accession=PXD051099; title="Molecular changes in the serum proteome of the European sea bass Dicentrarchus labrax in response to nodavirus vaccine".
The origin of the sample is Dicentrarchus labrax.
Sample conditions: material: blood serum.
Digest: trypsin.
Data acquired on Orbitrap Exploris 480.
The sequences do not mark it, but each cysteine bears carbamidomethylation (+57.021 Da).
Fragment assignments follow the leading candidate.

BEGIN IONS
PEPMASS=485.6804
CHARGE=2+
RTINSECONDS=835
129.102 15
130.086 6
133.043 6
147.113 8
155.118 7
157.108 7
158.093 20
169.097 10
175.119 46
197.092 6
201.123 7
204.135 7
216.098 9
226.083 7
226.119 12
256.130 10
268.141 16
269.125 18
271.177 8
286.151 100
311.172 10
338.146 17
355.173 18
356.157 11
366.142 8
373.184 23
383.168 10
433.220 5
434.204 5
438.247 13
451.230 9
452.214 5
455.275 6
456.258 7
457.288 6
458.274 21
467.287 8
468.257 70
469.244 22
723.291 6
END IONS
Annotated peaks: 175.119: y1; 723.291: y5; 157.108: y1-18; 158.093: y1-17; 133.043: a1
Sequences that fit:
* CSCCEVR | 90%
Modifications: only the fixed ones | Monoisotopic mass: 969.3467 Da | Precursor mass error: -0.4 ppm | Bonds covered: 2 of 6 | Source protein: Si:ch211-183d21.1 (si:ch211-183d21.1, A0A8P4G4I0) | Position in protein: 738-744 | Organism: Dicentrarchus labrax | Residues whose order the peaks leave open: C1-S2, C3-V6